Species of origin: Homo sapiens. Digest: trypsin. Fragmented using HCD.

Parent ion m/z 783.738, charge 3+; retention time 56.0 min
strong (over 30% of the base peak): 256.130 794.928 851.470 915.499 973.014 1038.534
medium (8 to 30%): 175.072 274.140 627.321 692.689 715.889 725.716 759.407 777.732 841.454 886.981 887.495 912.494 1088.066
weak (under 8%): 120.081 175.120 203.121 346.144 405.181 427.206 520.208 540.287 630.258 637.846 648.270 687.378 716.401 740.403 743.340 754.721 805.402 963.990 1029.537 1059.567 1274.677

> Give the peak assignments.
175.120 (y1 +R), 427.206 (y3 +HD), 540.287 (y4 +L), 627.321 (y5 +S), 740.403 (y6 +L), 841.454 (y7 +T), 912.494 (y8 +A), 1059.567 (y9 +F), 1274.677 (y11 +SK), 637.846 (y11++), 687.378 (y12++ +V), 715.889 (y13++ +G), 759.407 (y14++ +S), 794.928 (y15++ +A), 851.470 (y16++ +I), 886.981 (y17++ +A), 915.499 (y18++ +G), 973.014 (y19++ +D), 1038.534 (y20++ +M), 692.689 (y20+++), 1088.066 (y21++ +V), 725.716 (y21+++), 754.721 (y22+++ +S), 175.072 (b2 +SS), 274.140 (b3 +V), 405.181 (b4 +M), 520.208 (b5 +D), 648.270 (b7 +GA), 805.402 (b17++), 1029.537 (y20-H2O++), 256.130 (b3-H2O), 630.258 (b7-H2O), 743.340 (b8-H2O), 777.732 (precursor-H2O+++), 346.144 (internal-VMD), 120.081 (immonium F)

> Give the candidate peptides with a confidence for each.
SSVMDGAIASGVSKFATLSLHDR (prob. 99%)